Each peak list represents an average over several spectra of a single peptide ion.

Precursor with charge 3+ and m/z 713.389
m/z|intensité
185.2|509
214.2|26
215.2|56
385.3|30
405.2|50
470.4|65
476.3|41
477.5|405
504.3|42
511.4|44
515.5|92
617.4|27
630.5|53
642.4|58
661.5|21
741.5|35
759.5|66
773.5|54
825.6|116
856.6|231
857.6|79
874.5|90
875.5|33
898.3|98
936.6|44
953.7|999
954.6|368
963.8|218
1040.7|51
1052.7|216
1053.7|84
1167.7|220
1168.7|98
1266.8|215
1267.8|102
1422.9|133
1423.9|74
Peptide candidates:
#1 VIMGSEVGVVDVPPEDVLRK (prob. 0.99)
Calculated mass: 2137.1453 Da
Order not shown by the fragments: V1-I2, G4-E6, V17-K20
Interpreted peaks: 185.2 is a2+, 470.4 is b5-H2O+, 477.5 is b10-H2O++ or y8++, 515.5 is y4+, 617.4 is b6+, 630.5 is y5+, 741.5 is y6-H2O+, 759.5 is y6+, 773.5 is b8+, 856.6 is y7+, 857.6 is y7+ isotope, 898.3 is y17++, 936.6 is y8-NH3+, 953.7 is y8+, 954.6 is y8+ isotope, 963.8 is y18++, 1052.7 is y9+, 1053.7 is y9+ isotope, 1167.7 is y10+, 1168.7 is y10+ isotope, 1266.8 is y11+, 1267.8 is y11+ isotope, 1422.9 is y13+, 1423.9 is y13+ isotope

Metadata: The material is from Zea mays. Fragmentation was done with HCD. Fragment m/z values are accurate only to about 0.5.